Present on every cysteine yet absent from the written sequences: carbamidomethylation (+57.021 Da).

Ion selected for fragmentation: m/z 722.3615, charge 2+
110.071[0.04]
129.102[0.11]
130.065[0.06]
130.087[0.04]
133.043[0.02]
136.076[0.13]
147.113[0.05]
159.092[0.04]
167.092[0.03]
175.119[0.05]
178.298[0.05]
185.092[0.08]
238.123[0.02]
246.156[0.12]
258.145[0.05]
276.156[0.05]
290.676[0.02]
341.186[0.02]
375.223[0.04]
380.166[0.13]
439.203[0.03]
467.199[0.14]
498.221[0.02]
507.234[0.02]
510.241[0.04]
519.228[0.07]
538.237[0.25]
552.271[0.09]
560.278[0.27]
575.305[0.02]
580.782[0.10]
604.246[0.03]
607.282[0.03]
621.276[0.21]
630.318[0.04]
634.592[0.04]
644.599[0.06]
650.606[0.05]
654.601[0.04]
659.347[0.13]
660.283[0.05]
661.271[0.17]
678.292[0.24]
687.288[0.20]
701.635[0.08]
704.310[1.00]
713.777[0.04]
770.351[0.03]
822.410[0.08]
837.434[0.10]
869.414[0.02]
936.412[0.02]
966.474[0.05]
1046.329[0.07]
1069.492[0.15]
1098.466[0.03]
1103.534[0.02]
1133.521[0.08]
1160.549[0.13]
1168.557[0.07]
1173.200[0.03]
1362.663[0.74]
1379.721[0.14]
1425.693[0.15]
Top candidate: [Delta:H(2)C(2)]-SAVGHEYVAEVEK, likely
Observed mass: 1442.708 Da
Fragment annotation: immonium H 110.07, y(1)-H2O 129.10, y(1)-NH3 130.09, immonium Y 136.08, y(1) 147.11, b(2) 185.09, y(2)-H2O 258.15, y(2) 276.16, y(3) 375.22, y(9)^2+ 552.27, y(5) 575.31, y(10)^2+ 580.78, b(6) 607.28, y(11)^2+ 630.32, b(7) 770.35, y(7) 837.43, b(8) 869.41, y(8) 966.47, b(10) 1069.49, y(9) 1103.53, y(10) 1160.55, b(11) 1168.56

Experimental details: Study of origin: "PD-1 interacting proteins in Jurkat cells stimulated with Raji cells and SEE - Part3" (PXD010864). Species sampled: Homo sapiens. Digestion was done with trypsin. Mass spectrometer: Orbitrap Fusion Lumos. The software merged each recognised isotope cluster into one peak at charge 1.